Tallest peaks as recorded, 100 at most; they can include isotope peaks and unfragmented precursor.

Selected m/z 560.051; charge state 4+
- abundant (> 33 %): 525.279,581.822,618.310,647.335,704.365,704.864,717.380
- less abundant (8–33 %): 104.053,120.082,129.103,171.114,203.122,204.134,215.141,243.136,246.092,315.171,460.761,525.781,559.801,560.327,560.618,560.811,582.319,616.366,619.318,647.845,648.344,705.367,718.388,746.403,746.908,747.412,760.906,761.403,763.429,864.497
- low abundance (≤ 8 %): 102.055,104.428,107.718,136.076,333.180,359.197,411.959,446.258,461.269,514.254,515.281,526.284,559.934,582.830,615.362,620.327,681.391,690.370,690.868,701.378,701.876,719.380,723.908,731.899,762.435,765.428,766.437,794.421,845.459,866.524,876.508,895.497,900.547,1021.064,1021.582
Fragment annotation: 204.134 is y2, 333.180 is y3, 446.258 is y4, 618.310 is y6, 717.380 is y7, 359.197 is y7++, 460.761 is b8++, 525.279 is b9++, 581.822 is b10++, 647.335 is b11++, 704.365 is b12++, 760.906 is b13++, 129.103 is y1-H2O, 315.171 is y3-H2O, 746.403 is precursor+++, 171.114 is internal VA, 215.141 is internal EI-CO, 243.136 is internal EI, 246.092 is internal MN, 102.055 is immonium E, 104.053 is immonium M, 525.781 is b9++ iso1, 526.284 is b9++ iso2, 582.319 is b10++ iso1, 619.318 is y6 iso1, 620.327 is y6 iso2, 704.864 is b12++ iso1, 705.367 is b12++ iso2, 718.388 is y7 iso1, 761.403 is b13++ iso1
Peptide: RRPEPNVAEIMNIVGDIEGK, confident
Molecular formula: C95H161N29O31S
Cleavages seen: 10 of 19
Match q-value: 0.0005
Measured neutral mass: 2236.175 Da
Residues the ladder does not order: R1-A8, G15-D16, G19-K20

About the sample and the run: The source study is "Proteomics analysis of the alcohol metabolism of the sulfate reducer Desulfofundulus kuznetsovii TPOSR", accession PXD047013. The sample originates from Desulfofundulus sp. TPOSR. The sample: strain: TPOSR (DSM 110707); genome: GCF_011393055.1; material: cells; treatment: lactate (20 mM) as electron donor; time: mid-exponential phase. Proteolysis: trypsin. Measured on Orbitrap Exploris 480 (HCD).